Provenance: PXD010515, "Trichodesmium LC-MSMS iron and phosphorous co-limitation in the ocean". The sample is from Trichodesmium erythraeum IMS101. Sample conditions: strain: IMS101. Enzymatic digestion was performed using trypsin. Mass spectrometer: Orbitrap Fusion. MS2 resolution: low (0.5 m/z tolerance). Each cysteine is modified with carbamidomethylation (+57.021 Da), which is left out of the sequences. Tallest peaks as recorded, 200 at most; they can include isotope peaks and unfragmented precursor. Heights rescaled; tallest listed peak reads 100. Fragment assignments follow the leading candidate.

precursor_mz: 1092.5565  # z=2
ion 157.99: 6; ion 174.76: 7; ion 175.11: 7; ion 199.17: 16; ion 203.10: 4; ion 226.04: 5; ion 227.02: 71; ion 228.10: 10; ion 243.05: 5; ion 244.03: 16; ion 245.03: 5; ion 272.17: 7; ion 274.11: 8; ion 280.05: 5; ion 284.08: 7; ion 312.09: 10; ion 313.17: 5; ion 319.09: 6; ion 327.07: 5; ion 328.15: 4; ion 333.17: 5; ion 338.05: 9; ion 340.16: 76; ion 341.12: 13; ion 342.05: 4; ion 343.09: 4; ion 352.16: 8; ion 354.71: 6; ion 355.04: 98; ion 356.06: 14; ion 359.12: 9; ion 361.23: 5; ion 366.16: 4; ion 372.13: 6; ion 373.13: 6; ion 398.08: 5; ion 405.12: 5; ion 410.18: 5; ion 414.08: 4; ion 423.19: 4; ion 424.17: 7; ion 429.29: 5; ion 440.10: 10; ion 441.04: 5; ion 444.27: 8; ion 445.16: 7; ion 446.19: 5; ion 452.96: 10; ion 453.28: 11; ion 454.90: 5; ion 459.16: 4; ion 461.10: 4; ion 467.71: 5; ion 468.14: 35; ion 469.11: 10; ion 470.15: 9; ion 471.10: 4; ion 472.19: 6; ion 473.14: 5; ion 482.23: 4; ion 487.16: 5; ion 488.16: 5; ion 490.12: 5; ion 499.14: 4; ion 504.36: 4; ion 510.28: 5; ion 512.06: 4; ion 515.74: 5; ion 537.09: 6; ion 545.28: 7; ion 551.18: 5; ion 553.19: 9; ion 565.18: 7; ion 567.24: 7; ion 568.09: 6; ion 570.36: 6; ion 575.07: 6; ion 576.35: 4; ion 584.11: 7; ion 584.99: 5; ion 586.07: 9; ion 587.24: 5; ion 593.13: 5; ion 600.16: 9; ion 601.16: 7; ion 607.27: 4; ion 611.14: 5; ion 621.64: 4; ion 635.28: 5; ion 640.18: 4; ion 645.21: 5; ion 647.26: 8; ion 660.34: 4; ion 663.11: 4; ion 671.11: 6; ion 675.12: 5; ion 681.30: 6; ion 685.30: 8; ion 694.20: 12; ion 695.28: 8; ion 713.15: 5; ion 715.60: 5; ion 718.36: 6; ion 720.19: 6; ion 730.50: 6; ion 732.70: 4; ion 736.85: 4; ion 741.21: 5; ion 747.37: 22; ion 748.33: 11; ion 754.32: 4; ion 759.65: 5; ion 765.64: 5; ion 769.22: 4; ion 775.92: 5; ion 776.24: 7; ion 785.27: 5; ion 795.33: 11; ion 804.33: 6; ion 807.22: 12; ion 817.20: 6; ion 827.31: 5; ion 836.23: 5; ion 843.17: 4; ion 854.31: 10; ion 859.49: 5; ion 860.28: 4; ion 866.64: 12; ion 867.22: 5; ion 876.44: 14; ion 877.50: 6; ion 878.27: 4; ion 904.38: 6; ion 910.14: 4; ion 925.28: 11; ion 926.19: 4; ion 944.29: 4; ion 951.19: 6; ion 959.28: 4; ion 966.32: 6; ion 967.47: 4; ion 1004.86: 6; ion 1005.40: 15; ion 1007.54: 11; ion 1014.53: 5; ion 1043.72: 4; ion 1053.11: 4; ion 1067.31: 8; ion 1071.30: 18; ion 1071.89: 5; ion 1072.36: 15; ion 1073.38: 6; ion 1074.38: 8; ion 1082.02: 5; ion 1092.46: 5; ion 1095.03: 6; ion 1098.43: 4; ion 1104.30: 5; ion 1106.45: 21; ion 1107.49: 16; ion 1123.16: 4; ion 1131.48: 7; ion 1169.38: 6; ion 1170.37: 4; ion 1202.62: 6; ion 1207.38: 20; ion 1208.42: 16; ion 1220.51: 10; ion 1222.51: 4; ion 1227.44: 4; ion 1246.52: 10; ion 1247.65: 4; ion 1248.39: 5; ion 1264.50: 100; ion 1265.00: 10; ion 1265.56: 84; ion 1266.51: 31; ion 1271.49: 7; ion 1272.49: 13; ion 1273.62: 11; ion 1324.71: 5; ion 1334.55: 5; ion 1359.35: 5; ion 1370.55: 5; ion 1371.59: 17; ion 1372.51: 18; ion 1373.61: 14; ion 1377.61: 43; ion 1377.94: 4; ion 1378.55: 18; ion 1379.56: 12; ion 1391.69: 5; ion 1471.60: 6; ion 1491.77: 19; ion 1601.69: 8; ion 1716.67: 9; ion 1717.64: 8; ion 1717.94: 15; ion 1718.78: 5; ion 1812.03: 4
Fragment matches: 1264.50 -> y12, 355.04 -> b3, 227.02 -> b2, 1377.61 -> y13, 468.14 -> b4, 747.37 -> y7, 1106.45 -> y10, 1207.38 -> y11, 1208.42 -> y11 iso1, 1107.49 -> y10 iso1, 1005.40 -> y9, 356.06 -> b3 iso1, 876.44 -> y8, 694.20 -> b6, 807.22 -> b7, 748.33 -> y7 iso1, 440.10 -> a4, 469.11 -> b4 iso1, 1246.52 -> y12-H2O, 338.05 -> b3-NH3, 1716.67 -> y16, 444.27 -> y4, 1717.64 -> y16 iso1, 274.11 -> y2, 175.11 -> y1, 565.18 -> b5, 545.28 -> y5, 157.99 -> y1-NH3, 877.50 -> y8 iso1, 327.07 -> a3, 1247.65 -> y12-H2O iso1
Top hit: [Gln->pyro-Glu]-QDQLPELIGTTEETTTGIVR, probability 99%
Mods: cyclisation to pyroglutamate on the N-terminus
Chemical formula: C93H154N24O36
Calculated monoisotopic mass: 2183.0958 Da
Precursor mass error: +1.2 ppm
Protein's organism: Trichodesmium erythraeum
Observed mass: 2183.098 Da
Residues whose order the peaks leave open: Q1-D2, G17-I18